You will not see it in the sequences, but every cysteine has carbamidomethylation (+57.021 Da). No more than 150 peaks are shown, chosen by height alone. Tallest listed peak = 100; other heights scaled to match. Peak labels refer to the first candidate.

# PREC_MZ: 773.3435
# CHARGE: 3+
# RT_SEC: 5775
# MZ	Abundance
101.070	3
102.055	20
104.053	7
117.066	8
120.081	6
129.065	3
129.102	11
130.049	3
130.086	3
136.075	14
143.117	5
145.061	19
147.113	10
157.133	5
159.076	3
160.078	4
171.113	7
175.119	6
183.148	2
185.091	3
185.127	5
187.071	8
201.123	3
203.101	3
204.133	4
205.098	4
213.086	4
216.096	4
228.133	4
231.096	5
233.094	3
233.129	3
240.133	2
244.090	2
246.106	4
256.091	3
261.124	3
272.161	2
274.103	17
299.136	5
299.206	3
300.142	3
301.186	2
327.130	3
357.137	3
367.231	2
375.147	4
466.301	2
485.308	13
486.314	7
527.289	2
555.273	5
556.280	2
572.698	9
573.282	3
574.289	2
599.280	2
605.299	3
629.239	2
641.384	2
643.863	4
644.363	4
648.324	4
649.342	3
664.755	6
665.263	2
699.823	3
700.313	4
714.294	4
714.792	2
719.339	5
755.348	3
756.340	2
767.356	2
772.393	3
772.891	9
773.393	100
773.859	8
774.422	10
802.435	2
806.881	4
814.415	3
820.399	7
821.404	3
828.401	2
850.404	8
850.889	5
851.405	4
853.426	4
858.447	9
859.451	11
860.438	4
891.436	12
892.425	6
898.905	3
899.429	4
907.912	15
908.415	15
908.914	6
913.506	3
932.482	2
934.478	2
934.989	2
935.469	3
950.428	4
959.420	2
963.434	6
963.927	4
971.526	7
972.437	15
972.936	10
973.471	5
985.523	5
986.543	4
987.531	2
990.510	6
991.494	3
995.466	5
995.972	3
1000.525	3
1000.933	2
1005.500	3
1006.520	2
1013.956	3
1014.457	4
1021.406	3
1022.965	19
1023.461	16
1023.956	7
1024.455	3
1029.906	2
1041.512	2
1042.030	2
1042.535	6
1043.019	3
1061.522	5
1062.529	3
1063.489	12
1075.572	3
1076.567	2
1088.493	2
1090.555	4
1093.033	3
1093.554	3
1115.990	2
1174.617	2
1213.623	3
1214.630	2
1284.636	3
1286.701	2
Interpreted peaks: 147.113 y1 +K, 605.299 y5, 719.339 y6 +N, 820.399 y7 +T, 891.436 y8 +A, 990.510 y9 +V, 1061.522 y10 +A, 1174.617 y11 +L, 699.823 y13^2 +AD[Cation:Ca], 806.881 y15^2 +TI, 850.404 y16^2 +S, 907.912 y17^2 +D, 972.437 y18^2 +E, 1022.965 y19^2 +T, 1115.990 y21^2 +GE, 145.061 b2 +SG, 274.103 b3 +E, 375.147 b4 +T, 129.102 y1-H2O, 130.086 y1-NH3, 973.471 y9-NH3, 898.905 y17-H2O^2, 963.434 y18-H2O^2, 1013.956 y19-H2O^2, 1014.457 y19-NH3^2, 256.091 b3-H2O, 357.137 b4-H2O, 117.066 a2, 246.106 a3, 272.161 int VAT, 101.070 imm Q, 102.055 imm E, 821.404 y7 13C, 908.415 y17^2 13C, 908.914 y17^2 13C2, 963.927 y18-H2O^2 13C, 972.936 y18^2 13C, 1023.461 y19^2 13C, 1023.956 y19^2 13C2, 1024.455 y19^2 13C3, 1062.529 y10 13C
Ranking:
  SGETEDSTIADLAVATNCGQIK and a calcium ion in place of two protons (+37.947 Da), position not fixed by the fragments [90%]

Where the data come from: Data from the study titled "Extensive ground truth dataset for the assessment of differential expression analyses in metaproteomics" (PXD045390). Digestion: trypsin. Which instrument and fragmentation? Orbitrap Exploris 480 and HCD.